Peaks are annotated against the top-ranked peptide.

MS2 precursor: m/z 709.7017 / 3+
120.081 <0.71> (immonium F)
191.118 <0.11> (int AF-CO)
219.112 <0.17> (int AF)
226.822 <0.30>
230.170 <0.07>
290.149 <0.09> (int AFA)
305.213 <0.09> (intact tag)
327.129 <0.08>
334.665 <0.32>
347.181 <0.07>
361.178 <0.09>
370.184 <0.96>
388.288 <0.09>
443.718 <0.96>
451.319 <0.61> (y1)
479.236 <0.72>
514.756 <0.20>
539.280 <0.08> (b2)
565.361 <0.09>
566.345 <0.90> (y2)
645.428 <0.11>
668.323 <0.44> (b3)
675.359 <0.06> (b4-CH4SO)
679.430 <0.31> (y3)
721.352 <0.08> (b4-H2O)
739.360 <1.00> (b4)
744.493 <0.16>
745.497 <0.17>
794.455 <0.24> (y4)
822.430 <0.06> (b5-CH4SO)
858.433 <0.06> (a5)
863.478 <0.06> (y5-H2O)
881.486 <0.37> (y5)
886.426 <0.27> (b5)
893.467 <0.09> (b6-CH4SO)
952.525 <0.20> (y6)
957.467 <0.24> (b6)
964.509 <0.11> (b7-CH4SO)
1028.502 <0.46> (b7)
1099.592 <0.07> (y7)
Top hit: [TMTpro]-SM[Oxidation]EAFAAFASDLDK[TMTpro]
Posterior probability: 99%
Not ruled out: -
Modified residues: a TMTpro tag on the N-terminus, oxidation on M2 and a TMTpro tag on K14
Elemental formula: C82[13C]14H149N17[15N]4O30S
Calculated mass: 2126.0851 Da
Mass error: -0.9 ppm
From protein: ATP synthase subunit alpha (atpA, Q6MGM5)
Residues: 393-406
Species: Bdellovibrio bacteriovorus
Observed mass: 2126.083 Da
Residues whose order the peaks leave open: S1-M2

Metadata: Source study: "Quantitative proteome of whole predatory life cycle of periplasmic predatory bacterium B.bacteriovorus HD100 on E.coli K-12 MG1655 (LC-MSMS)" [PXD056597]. Species sampled: Bdellovibrio bacteriovorus HD100. The sample: strain: HD100 and K-12 MG1655; material: cell pellet; genotype: wild type; medium: Ca/HEPES buffer. Digested with trypsin. MS/MS acquired on Orbitrap Fusion Lumos.